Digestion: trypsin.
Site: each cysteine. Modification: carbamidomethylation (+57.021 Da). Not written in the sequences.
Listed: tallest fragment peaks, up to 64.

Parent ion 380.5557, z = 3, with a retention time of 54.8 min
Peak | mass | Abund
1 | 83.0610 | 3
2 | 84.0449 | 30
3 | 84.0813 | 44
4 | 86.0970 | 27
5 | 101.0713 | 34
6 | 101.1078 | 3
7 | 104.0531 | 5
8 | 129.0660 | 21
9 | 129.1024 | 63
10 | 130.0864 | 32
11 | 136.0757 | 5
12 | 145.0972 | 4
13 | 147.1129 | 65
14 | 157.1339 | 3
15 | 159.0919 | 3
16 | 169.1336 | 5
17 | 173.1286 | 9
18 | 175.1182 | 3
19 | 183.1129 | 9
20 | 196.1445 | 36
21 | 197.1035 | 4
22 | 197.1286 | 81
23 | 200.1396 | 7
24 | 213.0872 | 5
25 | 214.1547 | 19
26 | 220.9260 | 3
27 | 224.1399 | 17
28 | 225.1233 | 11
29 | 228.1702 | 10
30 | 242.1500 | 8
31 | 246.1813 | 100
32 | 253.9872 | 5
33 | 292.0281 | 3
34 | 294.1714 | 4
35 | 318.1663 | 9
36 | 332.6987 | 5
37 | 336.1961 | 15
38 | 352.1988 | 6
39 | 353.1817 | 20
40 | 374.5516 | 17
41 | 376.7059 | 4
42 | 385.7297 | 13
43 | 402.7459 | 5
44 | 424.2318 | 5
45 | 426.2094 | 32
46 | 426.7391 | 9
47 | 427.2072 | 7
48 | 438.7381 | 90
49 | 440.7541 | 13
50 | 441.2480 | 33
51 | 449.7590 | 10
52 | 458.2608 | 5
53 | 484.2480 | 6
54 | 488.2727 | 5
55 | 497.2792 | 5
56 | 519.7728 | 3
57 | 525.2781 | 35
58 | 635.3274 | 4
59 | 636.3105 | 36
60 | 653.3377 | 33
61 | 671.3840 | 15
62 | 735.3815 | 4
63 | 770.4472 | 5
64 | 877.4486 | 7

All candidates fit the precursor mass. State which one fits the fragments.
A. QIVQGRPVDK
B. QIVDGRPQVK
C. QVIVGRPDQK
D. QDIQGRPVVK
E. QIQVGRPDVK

E, i.e. QIQVGRPDVK. In terms of matched b and y ions, the counts are 7 for A, 5 for B, 2 for C, 4 for D and 10 for E.

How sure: 0.99
Interpreted peaks:
| m/z | ion |
|---|---|
| 147.11 | y1 |
| 246.18 | y2 |
| 458.26 | y4 |
| 671.38 | y6 |
| 336.20 | y6²⁺ |
| 770.45 | y7 |
| 385.73 | y7²⁺ |
| 449.76 | y8²⁺ |
| 242.15 | b2 |
| 497.28 | b9²⁺ |
| 129.10 | y1-H2O |
| 130.09 | y1-NH3 |
| 228.17 | y2-H2O |
| 440.75 | y8-H2O²⁺ |
| 441.25 | y8-NH3²⁺ |
| 224.14 | b2-H2O |
| 225.12 | b2-NH3 |
| 352.20 | b3-H2O |
| 353.18 | b3-NH3 |
| 332.70 | b6-H2O²⁺ |
| 877.45 | b8-NH3 |
| 438.74 | b8-H2O²⁺ |
| 488.27 | b9-H2O²⁺ |
| 101.07 | a1 |
| 214.15 | a2 |
| 374.55 | precursor-H2O³⁺ |
| 213.09 | internal-PD |
| 426.21 | internal-GRPD |
| 84.04 | Imm-Q-NH3 |
| 84.08 | Imm-K-NH3 |
| 86.10 | Imm-L/I |
| 101.11 | Imm-K |